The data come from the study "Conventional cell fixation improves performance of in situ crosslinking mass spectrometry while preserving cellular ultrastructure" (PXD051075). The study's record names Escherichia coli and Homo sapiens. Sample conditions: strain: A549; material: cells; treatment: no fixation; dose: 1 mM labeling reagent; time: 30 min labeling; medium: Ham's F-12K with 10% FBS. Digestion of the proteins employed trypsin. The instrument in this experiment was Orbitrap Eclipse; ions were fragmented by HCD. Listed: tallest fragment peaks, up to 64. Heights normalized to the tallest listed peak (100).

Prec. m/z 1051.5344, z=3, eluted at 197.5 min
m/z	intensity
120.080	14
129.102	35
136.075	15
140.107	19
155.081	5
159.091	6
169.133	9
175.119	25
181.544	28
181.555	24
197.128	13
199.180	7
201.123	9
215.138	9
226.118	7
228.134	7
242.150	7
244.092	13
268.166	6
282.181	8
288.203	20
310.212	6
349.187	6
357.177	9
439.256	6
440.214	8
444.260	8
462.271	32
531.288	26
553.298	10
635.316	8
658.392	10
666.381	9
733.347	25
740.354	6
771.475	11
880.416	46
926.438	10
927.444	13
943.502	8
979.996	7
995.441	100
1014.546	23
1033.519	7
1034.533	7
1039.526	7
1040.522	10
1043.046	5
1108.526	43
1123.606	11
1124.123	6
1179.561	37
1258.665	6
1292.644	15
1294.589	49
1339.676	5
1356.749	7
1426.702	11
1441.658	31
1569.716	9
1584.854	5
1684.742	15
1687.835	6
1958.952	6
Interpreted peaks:
y1: 175.119
y2: 288.203
y4: 531.288
y6: 733.347
y7: 880.416
y8: 995.441
y9: 1108.526
y10: 1179.561
y11: 1294.589
y12: 1441.658
y13: 1569.716
y14: 1684.742
internal PV-CO: 169.133
internal PV: 197.128
internal TL: 215.138
internal NL: 228.134
internal LGA: 242.150
internal EN: 244.092
internal IPV: 310.212
internal IEN: 357.177
internal PVIE: 439.256
internal PVIEN: 553.298
internal PVIENL: 666.381
imm(F): 120.080
imm(Y): 136.075
Interpretation: YK[+56.0262]IPVIENLGATLDQFDAIDFSDNEIR
P(correct): 0.40
Next best: none